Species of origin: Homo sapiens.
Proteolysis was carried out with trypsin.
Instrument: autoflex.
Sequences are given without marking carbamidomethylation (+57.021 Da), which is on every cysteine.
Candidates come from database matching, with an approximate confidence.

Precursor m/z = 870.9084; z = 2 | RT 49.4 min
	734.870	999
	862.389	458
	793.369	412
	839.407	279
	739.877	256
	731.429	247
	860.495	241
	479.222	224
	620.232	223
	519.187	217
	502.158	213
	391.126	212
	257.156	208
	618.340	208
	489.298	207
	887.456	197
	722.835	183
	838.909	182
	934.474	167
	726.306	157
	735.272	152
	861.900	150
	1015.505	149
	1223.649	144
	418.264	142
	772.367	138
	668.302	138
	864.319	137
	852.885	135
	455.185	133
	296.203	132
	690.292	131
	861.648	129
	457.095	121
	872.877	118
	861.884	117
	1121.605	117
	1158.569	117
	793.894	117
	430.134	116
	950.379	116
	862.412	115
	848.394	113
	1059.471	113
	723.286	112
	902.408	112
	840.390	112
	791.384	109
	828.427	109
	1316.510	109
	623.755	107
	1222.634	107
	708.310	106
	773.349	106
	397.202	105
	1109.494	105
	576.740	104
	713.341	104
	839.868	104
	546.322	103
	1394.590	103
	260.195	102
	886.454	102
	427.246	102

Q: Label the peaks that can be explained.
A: 862.389 (precursor-NH3++), 839.407 (precursor-CH4SO++ isotope), 739.877 (y14++), 731.429 (y7), 620.232 (b6), 519.187 (b5), 502.158 (b5-NH3), 391.126 (b3), 618.340 (y6), 489.298 (y5), 838.909 (precursor-CH4SO++), 735.272 (b7), 861.900 (precursor-H2O++), 418.264 (y4), 864.319 (b8-H2O), 455.185 (b5-CH4SO), 1121.605 (y10), 430.134 (b4-H2O), 1059.471 (b10-CH4SO), 1222.634 (y11), 1394.590 (b13)

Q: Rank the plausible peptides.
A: {"M[+15.9949]DQGATDFQIEAAISK": "99%"}